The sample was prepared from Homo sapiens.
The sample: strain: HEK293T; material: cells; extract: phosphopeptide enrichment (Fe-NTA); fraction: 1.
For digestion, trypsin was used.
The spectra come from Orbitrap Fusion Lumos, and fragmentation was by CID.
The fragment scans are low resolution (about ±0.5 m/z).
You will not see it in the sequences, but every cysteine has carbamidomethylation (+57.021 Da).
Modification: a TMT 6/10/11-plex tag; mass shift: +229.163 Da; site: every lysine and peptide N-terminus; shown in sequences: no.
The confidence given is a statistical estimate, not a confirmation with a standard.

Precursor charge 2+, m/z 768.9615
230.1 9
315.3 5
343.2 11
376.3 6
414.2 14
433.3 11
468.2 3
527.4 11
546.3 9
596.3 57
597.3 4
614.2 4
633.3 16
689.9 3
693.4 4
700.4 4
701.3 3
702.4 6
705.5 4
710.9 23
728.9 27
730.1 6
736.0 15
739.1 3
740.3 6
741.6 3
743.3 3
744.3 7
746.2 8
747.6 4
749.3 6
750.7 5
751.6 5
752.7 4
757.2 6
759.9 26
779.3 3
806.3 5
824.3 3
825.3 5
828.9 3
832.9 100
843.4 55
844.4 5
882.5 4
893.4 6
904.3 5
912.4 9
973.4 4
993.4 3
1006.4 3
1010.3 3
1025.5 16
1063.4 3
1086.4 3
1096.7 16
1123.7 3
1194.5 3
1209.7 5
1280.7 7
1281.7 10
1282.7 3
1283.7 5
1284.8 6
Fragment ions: 315.3 -> a(1), 343.2 -> b(1), 376.3 -> y(1), 414.2 -> b(2), 433.3 -> y(2), 527.4 -> b(3), 546.3 -> y(3), 596.3 -> b(4)-H3PO4, 597.3 -> b(4)-H3PO4 isotope, 633.3 -> y(4), 693.4 -> b(5)-H3PO4, 759.9 -> precursor-H2O 2+, 806.3 -> b(6)-H3PO4, 843.4 -> y(6), 844.4 -> y(6) isotope, 893.4 -> b(7)-H3PO4, 904.3 -> b(6), 912.4 -> y(7)-H3PO4, 973.4 -> b(7)-H2O, 1006.4 -> b(8)-H3PO4, 1025.5 -> y(8)-H3PO4, 1096.7 -> y(9)-H3PO4, 1123.7 -> y(8), 1194.5 -> y(9)
Match: LALS(ph)PLSLGK
Chance of being right: 99%
Mods: phosphorylation on S4 | Molecular formula: C62[13C]8H124N13[15N]2O20P | Monoisotopic mass: 1535.9094 Da | Error: -0.6 ppm | Explained intensity: 48% | From protein: Centromere protein F (CENPF, P49454) | Residues: 3020-3029 | Precursor neutral mass: 1535.908 Da